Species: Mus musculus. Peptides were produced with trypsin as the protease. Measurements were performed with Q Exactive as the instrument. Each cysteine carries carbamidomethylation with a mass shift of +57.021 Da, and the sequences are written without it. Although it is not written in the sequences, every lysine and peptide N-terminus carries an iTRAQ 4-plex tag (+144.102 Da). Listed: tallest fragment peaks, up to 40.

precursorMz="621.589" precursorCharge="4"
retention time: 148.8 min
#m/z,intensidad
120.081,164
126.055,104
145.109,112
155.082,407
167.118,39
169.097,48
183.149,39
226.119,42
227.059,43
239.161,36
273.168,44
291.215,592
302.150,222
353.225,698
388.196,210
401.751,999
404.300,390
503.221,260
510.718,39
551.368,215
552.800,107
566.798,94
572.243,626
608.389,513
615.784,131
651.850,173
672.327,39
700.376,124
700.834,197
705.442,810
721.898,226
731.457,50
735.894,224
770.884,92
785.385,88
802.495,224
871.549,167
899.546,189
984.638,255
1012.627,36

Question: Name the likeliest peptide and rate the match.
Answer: QDDS(+79.97)PPRPIIGPALPPGFIK [0.99]

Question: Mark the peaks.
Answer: 291.215 [y1] | 404.300 [y2] | 551.368 [y3] | 608.389 [y4] | 705.442 [y5] | 353.225 [y5²⁺] | 802.495 [y6] | 401.751 [y6²⁺] | 273.168 [b1] | 388.196 [b2] | 503.221 [b3] | 510.718 [b7²⁺] | 615.784 [b9²⁺] | 672.327 [b10²⁺] | 700.834 [b11²⁺] | 572.243 [b4-H3PO4] | 566.798 [b9-H3PO4²⁺] | 651.850 [b11-H3PO4²⁺] | 700.376 [b12-H3PO4²⁺] | 735.894 [b13-H3PO4²⁺] | 155.082 [int GP] | 169.097 [int PA] | 226.119 [int GPA] | 302.150 [int PGF] | 120.081 [immonium F] | 145.109 [whole tag]

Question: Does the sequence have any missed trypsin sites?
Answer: None were missed.

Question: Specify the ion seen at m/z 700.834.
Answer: m/z 700.834 is assigned as b11²⁺, that is, the first 11 residues (QDDSPPRPIIG), charge 2+.

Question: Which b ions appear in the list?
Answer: b1, b2, b3, b7, b9, b10 and b11.

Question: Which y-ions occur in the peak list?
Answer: y1, y2, y3, y4, y5 and y6.